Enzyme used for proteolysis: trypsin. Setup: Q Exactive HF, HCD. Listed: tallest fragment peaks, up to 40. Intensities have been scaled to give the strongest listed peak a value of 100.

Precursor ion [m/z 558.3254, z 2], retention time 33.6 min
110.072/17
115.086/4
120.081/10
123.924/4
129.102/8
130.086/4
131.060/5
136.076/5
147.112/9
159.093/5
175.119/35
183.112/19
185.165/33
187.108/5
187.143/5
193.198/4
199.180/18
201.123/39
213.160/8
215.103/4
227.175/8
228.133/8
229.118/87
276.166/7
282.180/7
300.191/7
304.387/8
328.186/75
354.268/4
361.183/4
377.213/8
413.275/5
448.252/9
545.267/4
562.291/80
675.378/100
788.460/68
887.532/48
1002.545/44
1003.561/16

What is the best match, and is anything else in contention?
IDVLLNATTR, probability 99%

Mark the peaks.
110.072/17 [?]
115.086/4 [?]
120.081/10 [?]
123.924/4 [?]
129.102/8 [?]
130.086/4 [?]
131.060/5 [?]
136.076/5 [?]
147.112/9 [?]
159.093/5 [?]
175.119/35 [y1]
183.112/19 [?]
185.165/33 [int VL-CO]
187.108/5 [int DV-CO]
187.143/5 [?]
193.198/4 [?]
199.180/18 [int LL-CO]
201.123/39 [a2]
213.160/8 [int VL]
215.103/4 [int DV]
227.175/8 [int LL]
228.133/8 [int LN]
229.118/87 [b2]
276.166/7 [y2]
282.180/7 [?]
300.191/7 [a3]
304.387/8 [?]
328.186/75 [b3]
354.268/4 [?]
361.183/4 [?]
377.213/8 [y3]
413.275/5 [?]
448.252/9 [y4]
545.267/4 [y5-NH3]
562.291/80 [y5]
675.378/100 [y6]
788.460/68 [y7]
887.532/48 [y8]
1002.545/44 [?]
1003.561/16 [?]